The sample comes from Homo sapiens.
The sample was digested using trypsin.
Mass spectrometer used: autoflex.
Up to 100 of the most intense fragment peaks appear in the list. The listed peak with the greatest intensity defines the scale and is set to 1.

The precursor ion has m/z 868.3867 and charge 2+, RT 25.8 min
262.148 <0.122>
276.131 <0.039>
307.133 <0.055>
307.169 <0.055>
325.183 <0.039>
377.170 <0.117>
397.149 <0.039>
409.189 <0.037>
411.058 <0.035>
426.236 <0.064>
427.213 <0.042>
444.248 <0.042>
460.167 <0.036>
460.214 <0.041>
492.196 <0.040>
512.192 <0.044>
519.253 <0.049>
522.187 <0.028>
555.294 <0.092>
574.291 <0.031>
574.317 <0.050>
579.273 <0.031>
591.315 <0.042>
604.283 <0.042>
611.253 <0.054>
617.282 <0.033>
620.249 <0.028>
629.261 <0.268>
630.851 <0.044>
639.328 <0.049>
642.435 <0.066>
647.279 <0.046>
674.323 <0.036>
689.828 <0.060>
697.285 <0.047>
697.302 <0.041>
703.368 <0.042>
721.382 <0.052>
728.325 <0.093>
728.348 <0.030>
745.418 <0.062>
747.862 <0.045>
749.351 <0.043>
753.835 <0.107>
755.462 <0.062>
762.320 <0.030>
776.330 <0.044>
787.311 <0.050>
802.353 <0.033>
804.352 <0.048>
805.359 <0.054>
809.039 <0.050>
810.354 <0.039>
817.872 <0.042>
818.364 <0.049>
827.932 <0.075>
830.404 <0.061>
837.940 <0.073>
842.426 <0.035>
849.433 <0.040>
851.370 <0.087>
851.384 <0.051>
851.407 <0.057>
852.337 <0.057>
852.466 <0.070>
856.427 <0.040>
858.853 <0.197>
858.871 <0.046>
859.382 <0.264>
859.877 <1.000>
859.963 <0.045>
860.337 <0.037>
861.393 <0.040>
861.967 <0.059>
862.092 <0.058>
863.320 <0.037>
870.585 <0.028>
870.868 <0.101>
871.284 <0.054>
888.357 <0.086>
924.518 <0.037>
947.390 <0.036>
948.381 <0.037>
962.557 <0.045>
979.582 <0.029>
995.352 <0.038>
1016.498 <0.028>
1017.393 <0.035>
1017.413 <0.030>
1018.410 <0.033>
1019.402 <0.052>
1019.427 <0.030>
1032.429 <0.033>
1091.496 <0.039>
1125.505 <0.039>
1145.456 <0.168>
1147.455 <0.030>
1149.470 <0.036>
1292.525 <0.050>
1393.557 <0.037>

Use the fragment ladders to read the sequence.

A precursor at m/z 868.3867 with charge 2+ means a neutral mass of 1734.759 Da.

The y series is read from the C-terminus and starts from water plus a proton (19.018):
y2 262.148: +243.130 = a gap that may be D + K, or R + S (this step gives no order)
y3 377.170: +115.022 = D
y4 492.196: +115.026 = D
y5 629.261: +137.065 = H
y6 728.325: +99.064 = V
y7 888.357: +160.032 = C(+57.02)
y8 1017.413: +129.056 = E
y9 1145.456: +128.043 = Q
y10 1292.525: +147.069 = F
y11 1393.557: +101.032 = T
How far from the last y ion to MH+? 342.21 = a gap that this step does not resolve

b ions read from the N-terminal end; the starting point is a proton (1.007):
b(n) 444.248: +443.241 = a gap that this step does not resolve
b(n) 591.315: +147.067 = F

The steps fix {342.21}TFQEC[Carbamidomethyl]VHDD{243.130}, where a mass stands for residues that they leave open.

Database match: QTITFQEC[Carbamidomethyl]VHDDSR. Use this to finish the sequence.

- QTI: calculated 342.190, observed 342.21
- SR: calculated 243.133, observed 243.130
Its calculated mass is 1734.763 Da, and the precursor gives 1734.759.

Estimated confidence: very high, 99%
Assignments:
859.88 → precursor-17(2+)
629.26 → y5
859.38 → precursor-18(2+)
1145.46 → y9
262.15 → y2
377.17 → y3
753.84 → y12(2+)
728.33 → y6
888.36 → y7
426.24 → b4-18
830.40 → b7-18
611.25 → y5-18
1292.53 → y10
804.35 → y13(2+)
697.29 → y11(2+)
512.19 → int. C[Carbamidomethyl]VHD
427.21 → b4-17
591.32 → b5
444.25 → b4
492.20 → y4
276.13 → int. FQ
325.18 → b3-18
1393.56 → y11
1018.41 → y8 isotope
574.29 → b5-17
1017.41 → y8